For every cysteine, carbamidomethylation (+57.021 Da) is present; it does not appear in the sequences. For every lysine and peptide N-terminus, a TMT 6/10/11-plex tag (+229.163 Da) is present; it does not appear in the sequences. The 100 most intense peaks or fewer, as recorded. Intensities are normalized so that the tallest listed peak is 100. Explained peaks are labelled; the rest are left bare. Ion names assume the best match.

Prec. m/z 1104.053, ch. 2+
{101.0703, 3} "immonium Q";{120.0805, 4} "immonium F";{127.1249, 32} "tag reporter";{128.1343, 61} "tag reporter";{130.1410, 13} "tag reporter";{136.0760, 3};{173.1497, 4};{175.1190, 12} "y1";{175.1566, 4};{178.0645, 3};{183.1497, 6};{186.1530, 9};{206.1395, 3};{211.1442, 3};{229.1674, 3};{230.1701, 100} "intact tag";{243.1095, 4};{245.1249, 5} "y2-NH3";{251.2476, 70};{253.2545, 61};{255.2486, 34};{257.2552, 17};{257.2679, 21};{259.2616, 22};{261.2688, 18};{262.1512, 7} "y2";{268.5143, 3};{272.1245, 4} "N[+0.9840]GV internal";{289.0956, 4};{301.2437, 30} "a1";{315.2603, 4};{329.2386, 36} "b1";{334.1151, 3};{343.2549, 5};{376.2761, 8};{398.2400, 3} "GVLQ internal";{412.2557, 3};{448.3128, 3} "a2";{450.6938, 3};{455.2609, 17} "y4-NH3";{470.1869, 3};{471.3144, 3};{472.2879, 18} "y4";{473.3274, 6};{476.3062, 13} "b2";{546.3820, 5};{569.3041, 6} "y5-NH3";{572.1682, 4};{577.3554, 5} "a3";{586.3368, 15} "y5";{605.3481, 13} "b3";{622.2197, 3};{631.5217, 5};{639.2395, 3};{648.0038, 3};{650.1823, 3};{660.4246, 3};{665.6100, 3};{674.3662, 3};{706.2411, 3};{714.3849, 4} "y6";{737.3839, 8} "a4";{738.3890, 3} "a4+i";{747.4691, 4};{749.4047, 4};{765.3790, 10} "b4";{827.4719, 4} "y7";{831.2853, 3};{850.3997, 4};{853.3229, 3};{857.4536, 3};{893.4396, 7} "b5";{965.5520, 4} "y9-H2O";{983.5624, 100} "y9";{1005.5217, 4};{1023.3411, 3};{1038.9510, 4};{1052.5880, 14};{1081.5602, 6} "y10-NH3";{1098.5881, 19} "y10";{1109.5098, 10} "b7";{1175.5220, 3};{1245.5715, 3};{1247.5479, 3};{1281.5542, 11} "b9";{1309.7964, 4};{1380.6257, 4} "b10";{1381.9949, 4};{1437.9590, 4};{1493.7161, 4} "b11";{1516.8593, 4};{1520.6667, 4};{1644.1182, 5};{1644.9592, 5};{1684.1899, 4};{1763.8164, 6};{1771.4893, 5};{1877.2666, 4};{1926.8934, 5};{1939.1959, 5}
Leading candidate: VFECQTDN[+0.9840]GVLQNPLSR - confident
Modifications: deamidation on N8
Molecular formula: C91[13C]4H152N25[15N]O32S
Monoisotopic mass: 2206.0891 Da
Intensity explained: 55%
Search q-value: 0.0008
Protein match: Obscurin-RhoGEF (MGAL_10B050380, A0A8B6D3Z8)
Taxon: Mytilus galloprovincialis
Order not shown by the fragments: T6-D7, P14-L15

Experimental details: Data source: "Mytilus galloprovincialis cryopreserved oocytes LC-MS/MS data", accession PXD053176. The sample comes from Mytilus galloprovincialis. The sample: material: oocytes; multiplexed conditions: seawater control, DMSO 1.5 M, ethylene glycol 1.5 M, each cryoprotectant with flash freezing or monitored slow freezing; fraction: 4. Cleavage enzyme: trypsin. MS instrument: LTQ Orbitrap Elite.